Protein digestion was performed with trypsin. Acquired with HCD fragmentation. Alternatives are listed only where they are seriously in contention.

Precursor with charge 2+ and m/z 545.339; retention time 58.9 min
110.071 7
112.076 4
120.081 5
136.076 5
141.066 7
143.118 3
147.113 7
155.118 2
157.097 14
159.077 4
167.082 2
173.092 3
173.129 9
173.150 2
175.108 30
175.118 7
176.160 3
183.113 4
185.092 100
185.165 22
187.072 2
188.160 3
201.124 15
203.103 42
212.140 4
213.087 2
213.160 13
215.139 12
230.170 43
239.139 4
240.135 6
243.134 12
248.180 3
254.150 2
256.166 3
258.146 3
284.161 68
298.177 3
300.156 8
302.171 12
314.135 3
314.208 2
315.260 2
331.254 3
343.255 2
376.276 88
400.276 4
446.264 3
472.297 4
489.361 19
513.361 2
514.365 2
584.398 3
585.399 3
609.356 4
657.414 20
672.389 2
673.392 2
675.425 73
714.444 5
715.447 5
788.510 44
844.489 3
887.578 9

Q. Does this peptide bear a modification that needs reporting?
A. Yes. The peptide carries the following: a TMT 6/10/11-plex tag on K8.

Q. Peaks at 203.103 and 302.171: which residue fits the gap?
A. That is a gap of 99.068, so it matches valine (V) (residue mass 99.068).

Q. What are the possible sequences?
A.
1. TTVLEGIK[TMT6plex] (prob. 0.98)

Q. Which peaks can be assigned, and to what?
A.
int(EG-CO) 159.077
int(TV-CO) 173.129
a2 175.108
int(TV-H2O) 183.113
b2-H2O 185.092
int(VL-CO) 185.165
int(EG) 187.072
int(TV) 201.124
b2 203.103
int(VL) 213.160
int(LE-CO) 215.139
whole tag 230.170
int(LE) 243.134
b3-H2O 284.161
int(LEG) 300.156
b3 302.171
int(TVL) 314.208
y1 376.276
y2 489.361
y4-H2O 657.414
y4 675.425
y5 788.510
y6 887.578

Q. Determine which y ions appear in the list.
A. y1, y2, y4, y5 and y6.

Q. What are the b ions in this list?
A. b2 and b3.